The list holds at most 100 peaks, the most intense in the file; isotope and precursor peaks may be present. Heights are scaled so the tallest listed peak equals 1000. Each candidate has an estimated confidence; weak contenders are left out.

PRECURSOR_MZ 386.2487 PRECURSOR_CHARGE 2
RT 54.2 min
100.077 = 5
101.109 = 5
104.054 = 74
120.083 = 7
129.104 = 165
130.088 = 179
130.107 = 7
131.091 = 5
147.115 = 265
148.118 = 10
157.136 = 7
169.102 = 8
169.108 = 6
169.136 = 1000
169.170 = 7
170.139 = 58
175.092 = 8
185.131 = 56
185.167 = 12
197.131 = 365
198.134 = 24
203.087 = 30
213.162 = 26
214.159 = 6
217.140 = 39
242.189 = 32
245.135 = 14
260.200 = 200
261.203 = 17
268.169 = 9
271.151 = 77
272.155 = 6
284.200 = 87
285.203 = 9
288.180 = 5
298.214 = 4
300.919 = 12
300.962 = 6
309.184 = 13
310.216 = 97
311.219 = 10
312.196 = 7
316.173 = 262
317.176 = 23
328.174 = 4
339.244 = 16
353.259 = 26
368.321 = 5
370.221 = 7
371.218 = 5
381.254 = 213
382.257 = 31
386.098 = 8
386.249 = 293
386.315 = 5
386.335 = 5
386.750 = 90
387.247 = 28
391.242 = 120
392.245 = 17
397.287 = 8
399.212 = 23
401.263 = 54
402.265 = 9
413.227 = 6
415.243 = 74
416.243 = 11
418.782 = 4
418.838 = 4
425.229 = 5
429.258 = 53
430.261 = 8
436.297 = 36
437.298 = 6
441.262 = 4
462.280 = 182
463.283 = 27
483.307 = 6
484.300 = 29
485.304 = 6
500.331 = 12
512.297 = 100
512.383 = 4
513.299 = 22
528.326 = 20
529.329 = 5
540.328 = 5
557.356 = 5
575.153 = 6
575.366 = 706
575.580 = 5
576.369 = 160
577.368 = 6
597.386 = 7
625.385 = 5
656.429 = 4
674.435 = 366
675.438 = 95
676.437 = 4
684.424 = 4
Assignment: PVLAMIK
Chance of being right: 99%
Mods: none | Chemical formula: C36H66N8O8S | Precursor mass error: +13.5 ppm | Share of listed intensity explained: 92% | Bond coverage: 6 of 6 | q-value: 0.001 | Organism: Carnobacterium maltaromaticum | Measured neutral mass: 770.483 Da
Ions assigned: 147.115 -> y1; 260.200 -> y2; 391.242 -> y3; 462.280 -> y4; 575.366 -> y5; 674.435 -> y6; 197.131 -> b2; 310.216 -> b3; 381.254 -> b4; 512.297 -> b5; 625.385 -> b6; 129.104 -> y1-H2O; 130.088 -> y1-NH3; 242.189 -> y2-H2O; 169.136 -> a2; 353.259 -> a4; 484.300 -> a5; 597.386 -> a6; 386.249 -> precursor^2+; 157.136 -> internal LA-CO; 175.092 -> internal AM-CO; 185.131 -> internal LA; 185.167 -> internal VL-CO; 203.087 -> internal AM; 213.162 -> internal VL; 217.140 -> internal MI-CO; 245.135 -> internal MI; 284.200 -> internal VLA; 316.173 -> internal LAM; 415.243 -> internal VLAM; 429.258 -> internal LAMI; 101.109 -> imm. K; 104.054 -> imm. M; 130.107 -> y1-H2O 13C; 131.091 -> y1-NH3 13C; 148.118 -> y1 13C; 170.139 -> a2 13C; 198.134 -> b2 13C; 261.203 -> y2 13C; 285.203 -> internal VLA 13C; 311.219 -> b3 13C; 317.176 -> internal LAM 13C; 382.257 -> b4 13C; 386.750 -> precursor^2+ 13C; 392.245 -> y3 13C; 416.243 -> internal VLAM 13C; 430.261 -> internal LAMI 13C; 463.283 -> y4 13C; 485.304 -> a5 13C; 513.299 -> b5 13C; 576.369 -> y5 13C; 577.368 -> y5 13C2; 675.438 -> y6 13C; 676.437 -> y6 13C2

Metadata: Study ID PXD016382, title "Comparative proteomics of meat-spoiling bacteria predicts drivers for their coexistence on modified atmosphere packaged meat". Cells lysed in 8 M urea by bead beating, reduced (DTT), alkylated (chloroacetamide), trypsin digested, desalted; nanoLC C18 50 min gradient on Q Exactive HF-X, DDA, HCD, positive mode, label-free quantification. Recorded for this sample: material: bacterial cells; medium: meat simulation medium; time: exponential growth phase. The enzyme used for digestion was trypsin. Acquisition details: instrument Q Exactive HF-X, fragmentation HCD.